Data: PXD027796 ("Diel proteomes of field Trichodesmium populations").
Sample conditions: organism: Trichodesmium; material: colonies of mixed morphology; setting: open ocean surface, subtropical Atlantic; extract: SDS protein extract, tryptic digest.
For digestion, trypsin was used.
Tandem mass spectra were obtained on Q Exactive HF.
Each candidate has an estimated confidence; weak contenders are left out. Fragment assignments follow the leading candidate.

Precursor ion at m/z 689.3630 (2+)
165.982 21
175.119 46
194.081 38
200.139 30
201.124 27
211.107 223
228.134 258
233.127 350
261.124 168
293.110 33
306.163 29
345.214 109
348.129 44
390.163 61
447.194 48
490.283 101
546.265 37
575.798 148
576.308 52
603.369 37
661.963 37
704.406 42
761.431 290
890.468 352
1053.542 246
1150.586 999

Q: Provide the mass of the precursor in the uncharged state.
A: The m/z less the proton mass (1.00728), all multiplied by 2, is 1376.711 Da.

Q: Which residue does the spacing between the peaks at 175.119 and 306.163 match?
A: gap=131.044; residue=methionine (M); residue mass=131.040

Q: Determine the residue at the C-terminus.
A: R, that is, arginine.

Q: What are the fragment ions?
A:
- 175.12: y1
- 200.14: a2
- 211.11: b2-NH3
- 228.13: b2
- 233.13: internal PY-CO
- 261.12: internal PY
- 293.11: internal YE
- 306.16: y2
- 390.16: internal PYE
- 490.28: y4
- 575.80: y10^2
- 603.37: y5
- 704.41: y6
- 761.43: y7
- 890.47: y8
- 1053.54: y9
- 1150.59: y10

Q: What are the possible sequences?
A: VQPYEGTIIAMR
ID confidence: 0.99

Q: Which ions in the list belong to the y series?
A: y1, y2, y4, y5, y6, y7, y8, y9 and y10.

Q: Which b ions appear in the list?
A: b2.

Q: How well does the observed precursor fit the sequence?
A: The expected m/z is 689.3634, making the error -0.6 ppm.